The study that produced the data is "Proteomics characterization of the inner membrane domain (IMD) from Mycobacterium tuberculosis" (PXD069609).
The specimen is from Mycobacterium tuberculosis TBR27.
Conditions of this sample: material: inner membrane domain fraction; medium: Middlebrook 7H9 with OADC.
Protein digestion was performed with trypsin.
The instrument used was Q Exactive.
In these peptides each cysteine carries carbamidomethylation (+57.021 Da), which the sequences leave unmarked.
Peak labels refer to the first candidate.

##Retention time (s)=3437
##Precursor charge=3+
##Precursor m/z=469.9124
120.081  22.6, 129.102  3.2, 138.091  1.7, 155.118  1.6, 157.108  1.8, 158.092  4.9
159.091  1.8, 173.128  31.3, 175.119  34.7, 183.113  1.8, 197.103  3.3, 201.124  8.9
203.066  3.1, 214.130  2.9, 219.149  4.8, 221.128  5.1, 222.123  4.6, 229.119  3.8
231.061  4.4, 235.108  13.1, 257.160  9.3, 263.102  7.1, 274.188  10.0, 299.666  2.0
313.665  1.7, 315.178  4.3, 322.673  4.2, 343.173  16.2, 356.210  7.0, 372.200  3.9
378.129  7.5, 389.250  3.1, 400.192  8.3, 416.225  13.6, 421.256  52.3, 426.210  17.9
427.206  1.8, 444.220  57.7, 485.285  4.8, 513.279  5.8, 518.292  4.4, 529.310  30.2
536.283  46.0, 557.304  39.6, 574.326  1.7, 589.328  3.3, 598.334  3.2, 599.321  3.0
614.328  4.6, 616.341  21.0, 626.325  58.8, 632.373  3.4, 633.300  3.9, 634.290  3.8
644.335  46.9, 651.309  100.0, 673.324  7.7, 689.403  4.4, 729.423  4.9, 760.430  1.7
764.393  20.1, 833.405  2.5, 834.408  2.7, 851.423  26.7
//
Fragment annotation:
y1	175.119
y2	274.188
y3	421.256
y4	536.283
y5	651.309
y6	764.393
y7	851.423
b2	214.130
b3	343.173
b4	444.220
b5	557.304
b6	644.335
b6(2+)	322.673
y1-18	157.108
y1-17	158.092
y2-17	257.160
y5-18	633.300
y7-17	834.408
b2-17	197.103
b6-18(2+)	313.665
a3	315.178
a4	416.225
a5	529.310
a6	616.341
internal LS-28	173.128
internal LS-18	183.113
internal LS	201.124
internal DD-28	203.066
internal ID	229.119
internal DD	231.061
internal DF-28	235.108
internal DF	263.102
internal DDF	378.129
imm. F	120.081
Candidate: RGETLSIDDFVR, 0.99
Modified residues: none
Formula: C60H98N18O21
Calculated monoisotopic mass: 1406.7154 Da
Precursor error: -0.0 ppm
Explained intensity: 78%
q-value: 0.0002
Protein: Ribosomal RNA small subunit methyltransferase A (ksgA, P9WH07)
Position in protein: 276-287
Protein's organism: Mycobacterium tuberculosis
Measured neutral mass: 1406.715 Da